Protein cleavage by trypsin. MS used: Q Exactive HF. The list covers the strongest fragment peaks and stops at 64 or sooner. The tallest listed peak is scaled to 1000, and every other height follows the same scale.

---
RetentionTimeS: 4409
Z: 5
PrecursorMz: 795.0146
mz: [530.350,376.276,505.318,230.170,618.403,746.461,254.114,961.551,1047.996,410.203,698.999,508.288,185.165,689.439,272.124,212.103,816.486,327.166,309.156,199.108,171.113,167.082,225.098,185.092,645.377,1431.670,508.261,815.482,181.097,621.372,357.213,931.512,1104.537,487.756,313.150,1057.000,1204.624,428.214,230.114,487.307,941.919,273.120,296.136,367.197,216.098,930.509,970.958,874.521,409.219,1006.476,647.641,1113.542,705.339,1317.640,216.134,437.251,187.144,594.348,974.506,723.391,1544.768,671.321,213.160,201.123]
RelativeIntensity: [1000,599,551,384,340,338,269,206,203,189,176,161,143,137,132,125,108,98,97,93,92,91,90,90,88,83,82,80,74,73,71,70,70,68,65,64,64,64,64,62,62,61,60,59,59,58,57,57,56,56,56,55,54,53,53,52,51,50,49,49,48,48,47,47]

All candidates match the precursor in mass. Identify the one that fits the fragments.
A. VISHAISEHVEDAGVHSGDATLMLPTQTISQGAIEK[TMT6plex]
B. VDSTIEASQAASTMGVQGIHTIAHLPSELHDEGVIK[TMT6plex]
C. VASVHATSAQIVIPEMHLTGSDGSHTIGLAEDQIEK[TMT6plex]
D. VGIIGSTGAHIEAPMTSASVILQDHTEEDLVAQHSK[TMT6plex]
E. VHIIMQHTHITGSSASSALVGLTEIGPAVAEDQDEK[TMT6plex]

A, which is VISHAISEHVEDAGVHSGDATLMLPTQTISQGAIEK[TMT6plex]. How many b and y ions does each candidate match? 21 for A, 1 for B, 6 for C, 1 for D and 3 for E.

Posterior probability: 0.99
Peak identities:
376.276,y(1)
505.318,y(2)
618.403,y(3)
689.439,y(4)
746.461,y(5)
874.521,y(6)
961.551,y(7)
213.160,b(2)
437.251,b(4)
508.288,b(5)
621.372,b(6)
974.506,b(9)
487.756,b(9)++
1317.640,b(12)
1544.768,b(15)
970.958,b(19)++
647.641,b(19)+++
1006.476,b(20)++
671.321,b(20)+++
1057.000,b(21)++
1113.542,b(22)++
487.307,y(2)-H2O
1047.996,b(21)-H2O++
1104.537,b(22)-H2O++
185.165,a(2)
171.113,internal-PT-CO
181.097,internal-PT-H2O
199.108,internal-PT
201.123,internal-IS
212.103,internal-TQ-H2O
216.098,internal-SQ
225.098,internal-SH
230.114,internal-TQ
273.120,internal-SQG
296.136,internal-SHA
309.156,internal-PTQ-H2O
327.166,internal-PTQ
409.219,internal-ISHA
428.214,internal-PTQT
230.170,whole tag